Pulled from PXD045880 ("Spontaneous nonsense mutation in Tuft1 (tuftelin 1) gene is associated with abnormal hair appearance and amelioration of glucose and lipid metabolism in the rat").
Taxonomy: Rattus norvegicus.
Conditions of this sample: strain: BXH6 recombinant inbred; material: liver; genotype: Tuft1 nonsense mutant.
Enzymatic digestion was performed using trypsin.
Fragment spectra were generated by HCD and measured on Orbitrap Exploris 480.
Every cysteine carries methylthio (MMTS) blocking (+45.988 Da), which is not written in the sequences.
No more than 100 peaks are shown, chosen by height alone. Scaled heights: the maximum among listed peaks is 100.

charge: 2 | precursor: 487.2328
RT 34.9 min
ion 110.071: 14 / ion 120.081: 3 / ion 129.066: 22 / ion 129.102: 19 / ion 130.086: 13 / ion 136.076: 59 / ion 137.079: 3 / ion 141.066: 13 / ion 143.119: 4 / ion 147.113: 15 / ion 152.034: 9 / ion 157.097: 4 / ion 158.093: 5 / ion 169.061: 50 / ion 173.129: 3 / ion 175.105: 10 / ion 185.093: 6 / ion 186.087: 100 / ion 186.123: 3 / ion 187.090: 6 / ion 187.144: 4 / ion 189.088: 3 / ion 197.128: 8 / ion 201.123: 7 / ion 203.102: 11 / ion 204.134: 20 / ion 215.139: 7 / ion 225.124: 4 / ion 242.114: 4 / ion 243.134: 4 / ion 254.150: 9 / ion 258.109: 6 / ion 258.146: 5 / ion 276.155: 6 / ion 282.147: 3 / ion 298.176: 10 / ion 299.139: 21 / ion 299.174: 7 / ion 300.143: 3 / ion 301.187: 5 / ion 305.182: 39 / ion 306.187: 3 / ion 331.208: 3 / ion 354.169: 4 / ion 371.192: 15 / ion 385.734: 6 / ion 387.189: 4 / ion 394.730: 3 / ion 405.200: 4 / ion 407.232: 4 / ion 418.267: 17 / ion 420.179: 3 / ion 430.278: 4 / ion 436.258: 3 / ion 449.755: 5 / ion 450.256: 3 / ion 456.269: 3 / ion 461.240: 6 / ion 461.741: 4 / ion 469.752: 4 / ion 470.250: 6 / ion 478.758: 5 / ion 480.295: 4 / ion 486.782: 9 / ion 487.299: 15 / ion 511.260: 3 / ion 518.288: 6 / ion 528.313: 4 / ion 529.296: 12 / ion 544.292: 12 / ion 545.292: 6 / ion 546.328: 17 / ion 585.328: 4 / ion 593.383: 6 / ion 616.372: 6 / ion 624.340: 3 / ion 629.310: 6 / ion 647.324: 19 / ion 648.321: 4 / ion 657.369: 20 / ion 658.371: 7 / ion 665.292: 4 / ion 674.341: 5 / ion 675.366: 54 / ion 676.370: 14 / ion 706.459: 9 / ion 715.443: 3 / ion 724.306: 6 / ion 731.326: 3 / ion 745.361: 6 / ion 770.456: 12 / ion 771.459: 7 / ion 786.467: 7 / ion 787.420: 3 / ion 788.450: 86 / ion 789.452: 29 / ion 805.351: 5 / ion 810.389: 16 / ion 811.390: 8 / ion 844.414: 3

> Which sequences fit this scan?
YYEIEEK - 99%

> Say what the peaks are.
y1-H2O+ 129.102
y1-NH3+ 130.086
imm(Y) 136.076
imm(Y) iso1 137.079
y1+ 147.113
y2-H2O+ 258.146
y2+ 276.155
a2+ 299.139
a2+ iso1 300.143
y3-H2O+ 387.189
y3+ 405.200
y5-H2O+ 629.310
y5+ 647.324
y6+ 810.389
y6+ iso1 811.390

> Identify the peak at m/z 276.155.
m/z 276.155 is assigned as y2+, that is, the last 2 residues (EK), charge 1+.

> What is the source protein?
Apolipoprotein B-100 (Apob, Q7TMA5), residues 4308 to 4314.

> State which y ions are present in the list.
y1, y2, y3, y5 and y6.